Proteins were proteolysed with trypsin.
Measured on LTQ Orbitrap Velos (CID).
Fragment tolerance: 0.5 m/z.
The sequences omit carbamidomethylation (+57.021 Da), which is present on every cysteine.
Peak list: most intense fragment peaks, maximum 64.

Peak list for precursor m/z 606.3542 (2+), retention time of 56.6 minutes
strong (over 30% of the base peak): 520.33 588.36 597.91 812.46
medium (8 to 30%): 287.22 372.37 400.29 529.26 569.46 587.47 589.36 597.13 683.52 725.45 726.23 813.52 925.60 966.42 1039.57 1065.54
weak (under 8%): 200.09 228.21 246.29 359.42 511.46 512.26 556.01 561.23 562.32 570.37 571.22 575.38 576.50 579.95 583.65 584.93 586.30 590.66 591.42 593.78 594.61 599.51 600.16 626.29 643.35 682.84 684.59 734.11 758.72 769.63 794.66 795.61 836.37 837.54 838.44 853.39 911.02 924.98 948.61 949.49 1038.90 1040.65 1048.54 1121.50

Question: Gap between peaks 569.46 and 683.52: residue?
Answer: The interval measures 114.06 and matches asparagine (N), residue mass 114.04.

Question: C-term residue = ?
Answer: K = lysine.

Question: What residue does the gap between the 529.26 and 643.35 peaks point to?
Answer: The gap comes to 114.09. The residue that fits is asparagine (N), residue mass 114.04.

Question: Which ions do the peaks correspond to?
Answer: 246.29 -> y(2), 359.42 -> y(3), 569.46 -> y(5), 683.52 -> y(6), 812.46 -> y(7), 925.60 -> y(8), 1039.57 -> y(9), 520.33 -> y(9)(2+), 556.01 -> y(10)(2+), 287.22 -> b(3), 400.29 -> b(4), 529.26 -> b(5), 643.35 -> b(6), 853.39 -> b(8), 966.42 -> b(9), 1065.54 -> b(10), 228.21 -> y(2)-H2O, 794.66 -> y(7)-H2O, 626.29 -> b(6)-NH3, 836.37 -> b(8)-NH3, 948.61 -> b(9)-H2O, 949.49 -> b(9)-NH3, 1048.54 -> b(10)-NH3, 372.37 -> a(4), 570.37 -> y(5) M+1, 684.59 -> y(6) M+1, 813.52 -> y(7) M+1, 1040.65 -> y(9) M+1

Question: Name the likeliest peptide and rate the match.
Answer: {"TANIENPIIVK": "secure"}

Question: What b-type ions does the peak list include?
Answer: b3, b4, b5, b6, b8, b9 and b10.